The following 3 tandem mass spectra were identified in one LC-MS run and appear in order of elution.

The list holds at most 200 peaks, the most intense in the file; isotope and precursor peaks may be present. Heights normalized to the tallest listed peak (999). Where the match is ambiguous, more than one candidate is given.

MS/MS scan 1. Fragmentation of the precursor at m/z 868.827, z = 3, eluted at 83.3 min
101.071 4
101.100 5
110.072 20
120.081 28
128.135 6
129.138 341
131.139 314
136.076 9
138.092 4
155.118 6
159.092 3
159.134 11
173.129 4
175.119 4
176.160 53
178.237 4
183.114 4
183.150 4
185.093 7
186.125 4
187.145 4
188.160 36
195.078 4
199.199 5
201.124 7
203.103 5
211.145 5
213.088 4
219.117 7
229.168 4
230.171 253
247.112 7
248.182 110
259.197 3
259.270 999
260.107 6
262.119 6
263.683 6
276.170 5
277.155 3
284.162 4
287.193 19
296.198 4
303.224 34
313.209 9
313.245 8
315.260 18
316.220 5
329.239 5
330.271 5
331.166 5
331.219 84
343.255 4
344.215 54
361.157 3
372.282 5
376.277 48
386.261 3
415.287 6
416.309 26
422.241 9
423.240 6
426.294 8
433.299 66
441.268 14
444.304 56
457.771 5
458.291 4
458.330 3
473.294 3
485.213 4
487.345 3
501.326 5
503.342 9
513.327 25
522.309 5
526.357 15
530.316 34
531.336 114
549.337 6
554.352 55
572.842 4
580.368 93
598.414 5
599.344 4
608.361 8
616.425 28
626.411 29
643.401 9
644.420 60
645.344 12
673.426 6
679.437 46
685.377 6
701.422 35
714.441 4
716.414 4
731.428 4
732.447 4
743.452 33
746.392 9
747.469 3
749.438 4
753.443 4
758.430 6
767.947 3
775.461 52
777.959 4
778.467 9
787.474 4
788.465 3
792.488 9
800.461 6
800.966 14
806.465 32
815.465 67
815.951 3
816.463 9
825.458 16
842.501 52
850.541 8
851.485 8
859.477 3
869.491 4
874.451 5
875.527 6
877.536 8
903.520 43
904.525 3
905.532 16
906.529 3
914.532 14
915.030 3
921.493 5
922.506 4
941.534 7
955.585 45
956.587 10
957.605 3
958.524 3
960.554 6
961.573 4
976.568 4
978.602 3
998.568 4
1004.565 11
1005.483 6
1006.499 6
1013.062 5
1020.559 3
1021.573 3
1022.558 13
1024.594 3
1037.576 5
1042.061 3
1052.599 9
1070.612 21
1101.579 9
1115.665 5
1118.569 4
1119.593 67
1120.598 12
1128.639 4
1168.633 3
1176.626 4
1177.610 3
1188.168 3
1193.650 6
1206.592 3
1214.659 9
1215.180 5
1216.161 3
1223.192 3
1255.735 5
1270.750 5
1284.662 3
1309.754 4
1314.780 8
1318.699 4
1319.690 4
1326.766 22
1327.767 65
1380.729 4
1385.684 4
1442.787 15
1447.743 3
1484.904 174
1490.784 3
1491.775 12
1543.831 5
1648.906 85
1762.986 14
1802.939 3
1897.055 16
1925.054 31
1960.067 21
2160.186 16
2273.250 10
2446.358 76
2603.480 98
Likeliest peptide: (tmt)-TISIMQTN(deam)GK(tmt)DIYVFGK(tmt) picked at isotope +1 - very likely, 90%
Precursor neutral mass: 2603.459 Da (M+1 peak)
Residues whose order the peaks leave open: none
Marked peaks: 376.28 = y1, 433.30 = y2, 580.37 = y3, 679.44 = y4, 842.50 = y5, 955.59 = y6, 1070.61 = y7, 714.44 = y8^2+, 1484.90 = y9, 800.46 = y10^2+, 1960.07 = y13, 2160.19 = y15, 2273.25 = y16, 331.22 = b1, 444.30 = b2, 531.34 = b3, 644.42 = b4, 775.46 = b5, 903.52 = b6, 1004.57 = b7, 1119.59 = b8, 1176.63 = b9, 1648.91 = b11, 1925.05 = b13, 415.29 = y2-18, 1052.60 = y7-18, 426.29 = b2-18, 513.33 = b3-18, 626.41 = b4-18, 1101.58 = b8-18, 758.43 = b10-18^2+, 815.95 = b11-18^2+, 303.22 = a1, 416.31 = a2, 503.34 = a3, 616.43 = a4, 747.47 = a5, 875.53 = a6, 976.57 = a7, 1897.06 = a13, 2603.48 = precursor, 361.16 = int MQT, 530.32 = int N(deam)GK(tmt), 643.40 = int GK(tmt)DI, 645.34 = int N(deam)GK(tmt)D, 749.44 = int K(tmt)DIY, 101.07 = immonium Q, 120.08 = immonium F, 136.08 = immonium Y, 230.17 = cleaved tag, 128.14 = reporter, 129.14 = reporter, 131.14 = reporter, 800.97 = y10^2+ iso1, 904.53 = b6 iso1, 956.59 = y6 iso1, 1120.60 = b8 iso1

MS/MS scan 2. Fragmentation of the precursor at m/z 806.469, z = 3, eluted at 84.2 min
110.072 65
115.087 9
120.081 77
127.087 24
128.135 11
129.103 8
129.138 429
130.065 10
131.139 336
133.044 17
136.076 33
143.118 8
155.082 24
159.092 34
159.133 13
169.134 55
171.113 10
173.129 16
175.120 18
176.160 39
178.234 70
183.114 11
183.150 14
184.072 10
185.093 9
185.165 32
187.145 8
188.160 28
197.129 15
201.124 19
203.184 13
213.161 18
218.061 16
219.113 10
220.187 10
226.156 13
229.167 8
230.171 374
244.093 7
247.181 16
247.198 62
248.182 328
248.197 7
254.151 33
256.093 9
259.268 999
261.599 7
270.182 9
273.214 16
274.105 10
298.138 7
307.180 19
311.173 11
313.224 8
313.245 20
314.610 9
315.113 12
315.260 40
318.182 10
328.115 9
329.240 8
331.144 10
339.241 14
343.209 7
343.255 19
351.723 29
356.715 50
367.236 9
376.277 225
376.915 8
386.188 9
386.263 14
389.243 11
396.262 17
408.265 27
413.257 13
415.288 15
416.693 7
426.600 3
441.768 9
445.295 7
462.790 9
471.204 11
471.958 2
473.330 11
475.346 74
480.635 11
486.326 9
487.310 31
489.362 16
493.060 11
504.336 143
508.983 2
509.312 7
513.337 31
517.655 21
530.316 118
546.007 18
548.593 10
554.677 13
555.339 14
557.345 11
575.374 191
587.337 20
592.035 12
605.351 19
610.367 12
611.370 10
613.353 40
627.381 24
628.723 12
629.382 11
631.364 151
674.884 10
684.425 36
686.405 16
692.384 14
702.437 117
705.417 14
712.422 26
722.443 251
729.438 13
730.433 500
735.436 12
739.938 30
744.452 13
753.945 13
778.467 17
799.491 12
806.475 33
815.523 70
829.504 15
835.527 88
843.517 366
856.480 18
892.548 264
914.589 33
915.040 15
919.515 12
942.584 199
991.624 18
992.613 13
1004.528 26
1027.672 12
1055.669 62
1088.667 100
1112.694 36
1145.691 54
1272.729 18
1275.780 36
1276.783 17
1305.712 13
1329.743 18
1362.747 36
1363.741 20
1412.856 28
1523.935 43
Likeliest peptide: K(tmt)GDTVIVLGC(cam)GPVGLFAQK(tmt) - near certain, 99%
Precursor neutral mass: 2416.385 Da
Residues whose order the peaks leave open: K1-G2
Marked peaks: 376.28 = y1, 504.34 = y2, 575.37 = y3, 722.44 = y4, 835.53 = y5, 892.55 = y6, 991.62 = y7, 1088.67 = y8, 1145.69 = y9, 1362.75 = y11, 415.29 = b2, 530.32 = b3, 631.36 = b4, 730.43 = b5, 843.52 = b6, 942.58 = b7, 1055.67 = b8, 1112.69 = b9, 1272.73 = b10, 1329.74 = b11, 486.33 = y2-18, 487.31 = y2-17, 705.42 = y4-17, 613.35 = b4-18, 307.18 = b4-18^2+, 712.42 = b5-18, 356.72 = b5-18^2+, 413.26 = b6-18^2+, 462.79 = b7-18^2+, 702.44 = a5, 815.52 = a6, 914.59 = a7, 1027.67 = a8, 806.48 = precursor^3+, 127.09 = int GP-28, 143.12 = int LG-28, 155.08 = int GP, 169.13 = int PV-28, 171.11 = int LG, 173.13 = int TV-28, 183.11 = int TV-18, 185.17 = int VI-28, 197.13 = int PV, 201.12 = int TV, 213.16 = int VI, 218.06 = int GC(cam), 219.11 = int FA, 254.15 = int GPV, 256.09 = int GDT-18, 270.18 = int VLG, 274.11 = int GDT, 311.17 = int GPVG, 315.11 = int C(cam)GP, 318.18 = int GLF, 331.14 = int LGC(cam), 367.24 = int PVGL, 120.08 = immonium F, 133.04 = immonium C(cam), 230.17 = cleaved tag, 128.14 = reporter, 129.14 = reporter, 131.14 = reporter, 1363.74 = y11 iso1

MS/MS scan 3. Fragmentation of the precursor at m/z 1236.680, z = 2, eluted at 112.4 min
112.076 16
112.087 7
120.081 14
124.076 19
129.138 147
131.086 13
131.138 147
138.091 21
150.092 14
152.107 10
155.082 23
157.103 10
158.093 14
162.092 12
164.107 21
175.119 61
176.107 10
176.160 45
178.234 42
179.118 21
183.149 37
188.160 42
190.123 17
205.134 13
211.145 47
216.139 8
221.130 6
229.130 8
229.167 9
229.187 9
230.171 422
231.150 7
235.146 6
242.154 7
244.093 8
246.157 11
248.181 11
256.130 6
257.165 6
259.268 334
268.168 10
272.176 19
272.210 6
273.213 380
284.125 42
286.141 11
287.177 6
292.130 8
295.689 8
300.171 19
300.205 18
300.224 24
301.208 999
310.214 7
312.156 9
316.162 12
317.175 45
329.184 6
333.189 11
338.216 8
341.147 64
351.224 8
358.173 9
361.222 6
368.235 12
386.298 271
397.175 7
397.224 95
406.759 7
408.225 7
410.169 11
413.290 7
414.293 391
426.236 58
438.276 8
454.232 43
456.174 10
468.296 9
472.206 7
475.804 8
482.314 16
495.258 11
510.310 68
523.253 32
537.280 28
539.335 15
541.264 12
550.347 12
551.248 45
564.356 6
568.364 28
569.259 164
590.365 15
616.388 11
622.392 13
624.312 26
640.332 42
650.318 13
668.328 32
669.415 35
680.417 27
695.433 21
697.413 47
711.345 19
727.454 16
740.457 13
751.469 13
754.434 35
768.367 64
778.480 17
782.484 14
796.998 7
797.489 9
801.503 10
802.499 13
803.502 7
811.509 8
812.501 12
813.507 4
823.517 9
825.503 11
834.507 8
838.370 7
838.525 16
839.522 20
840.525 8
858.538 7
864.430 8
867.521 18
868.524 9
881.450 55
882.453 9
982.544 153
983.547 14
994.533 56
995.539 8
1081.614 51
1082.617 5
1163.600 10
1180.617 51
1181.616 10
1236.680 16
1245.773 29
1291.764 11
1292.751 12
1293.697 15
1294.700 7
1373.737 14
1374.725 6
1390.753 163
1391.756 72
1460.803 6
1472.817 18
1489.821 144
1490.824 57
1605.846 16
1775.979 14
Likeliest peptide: (tmt)-AIPGEGIDVPIWLLGSSGFSAR picked at isotope +1 - near certain, 99%
Precursor neutral mass: 2471.345 Da (M+1 peak)
Residues whose order the peaks leave open: P3-G4, G18-F19
Marked peaks: 175.12 = y1, 246.16 = y2, 333.19 = y3, 537.28 = y5, 624.31 = y6, 711.35 = y7, 768.37 = y8, 881.45 = y9, 994.53 = y10, 1180.62 = y11, 1293.70 = y12, 1390.75 = y13, 1489.82 = y14, 301.21 = b1, 414.29 = b2, 568.36 = b4, 697.41 = b5, 754.43 = b6, 867.52 = b7, 982.54 = b8, 1081.61 = b9, 158.09 = y1-17, 229.13 = y2-17, 316.16 = y3-17, 864.43 = y9-17, 1373.74 = y13-17, 273.21 = a1, 386.30 = a2, 669.42 = a5, 839.52 = a7, 155.08 = int PG, 183.15 = int IP-28, 211.15 = int IP, 244.09 = int GEG, 268.17 = int IPG, 272.18 = int IW-28, 284.13 = int PGE, 286.14 = int GID, 292.13 = int SGF, 300.17 = int IW, 310.21 = int VPI, 312.16 = int DVP, 341.15 = int PGEG, 397.22 = int PIW, 454.23 = int PGEGI, 510.31 = int PIWL, 569.26 = int PGEGID, 680.42 = int PIWLLG, 112.09 = immonium R-17, 120.08 = immonium F, 230.17 = cleaved tag, 129.14 = reporter, 131.14 = reporter, 840.53 = a7 iso1, 868.52 = b7 iso1, 882.45 = y9 iso1, 983.55 = b8 iso1, 995.54 = y10 iso1, 1082.62 = b9 iso1, 1181.62 = y11 iso1, 1294.70 = y12 iso1, 1391.76 = y13 iso1, 1490.82 = y14 iso1

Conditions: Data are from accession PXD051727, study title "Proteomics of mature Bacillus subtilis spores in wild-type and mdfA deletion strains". Organism(s): Bacillus subtilis PY79. The study asks how metabolic differentiation during sporulation, which depends on the mdfA (yjbA) gene, affects the proteome of mature Bacillus subtilis spores. Wild-type and mdfA deletion spores were labelled with two TMT10plex tags (129C and 130N), combined, and split into eight high-pH reversed-phase fractions. Conditions of this sample: strain: PY79; material: mature spores; extract: high pH reversed-phase peptide fraction; fraction: 7. Proteolytic enzyme: trypsin. The instrument in this experiment was Orbitrap Fusion.